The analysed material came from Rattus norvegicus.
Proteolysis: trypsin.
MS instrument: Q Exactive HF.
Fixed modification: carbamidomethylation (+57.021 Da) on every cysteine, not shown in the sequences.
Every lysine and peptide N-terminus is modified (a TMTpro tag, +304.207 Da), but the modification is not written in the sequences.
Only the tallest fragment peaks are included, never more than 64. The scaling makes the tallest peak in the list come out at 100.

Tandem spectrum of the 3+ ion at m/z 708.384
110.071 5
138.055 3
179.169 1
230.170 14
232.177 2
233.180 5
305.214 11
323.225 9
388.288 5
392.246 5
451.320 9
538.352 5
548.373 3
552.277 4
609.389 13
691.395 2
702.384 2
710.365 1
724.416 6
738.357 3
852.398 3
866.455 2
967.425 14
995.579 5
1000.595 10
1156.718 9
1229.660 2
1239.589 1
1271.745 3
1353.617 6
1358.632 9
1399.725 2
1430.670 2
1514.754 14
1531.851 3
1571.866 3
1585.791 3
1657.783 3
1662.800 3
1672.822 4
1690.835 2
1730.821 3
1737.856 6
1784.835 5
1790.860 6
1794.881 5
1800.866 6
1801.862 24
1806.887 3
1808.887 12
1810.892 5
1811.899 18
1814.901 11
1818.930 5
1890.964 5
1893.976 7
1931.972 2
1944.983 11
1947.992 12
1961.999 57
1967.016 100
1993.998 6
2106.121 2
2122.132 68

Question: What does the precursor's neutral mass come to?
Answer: 2122.130 Da, the result of (m/z minus 1.00728) times 3.

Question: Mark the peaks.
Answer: {"451.32": "y1 +K", "538.35": "y2 +S", "609.39": "y3 +A", "724.42": "y4 +D", "1156.72": "y5 +K", "1271.75": "y6 +D", "1571.87": "y8 +WN", "866.46": "y9(2+) +C", "392.25": "b1 +S", "552.28": "b2 +C", "738.36": "b3 +W", "852.40": "b4 +N", "967.43": "b5 +D", "1399.73": "b6 +K", "1514.75": "b7 +D", "1585.79": "b8 +A", "1672.82": "b9 +S", "710.37": "a3", "702.38": "parent-H2O(3+)", "305.21": "tag ion"}

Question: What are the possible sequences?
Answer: SCWNDKDASK
Reliability: confident, 99%

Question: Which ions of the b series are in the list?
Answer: b1, b2, b3, b4, b5, b6, b7, b8 and b9.

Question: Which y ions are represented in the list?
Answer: y1, y2, y3, y4, y5, y6, y8 and y9.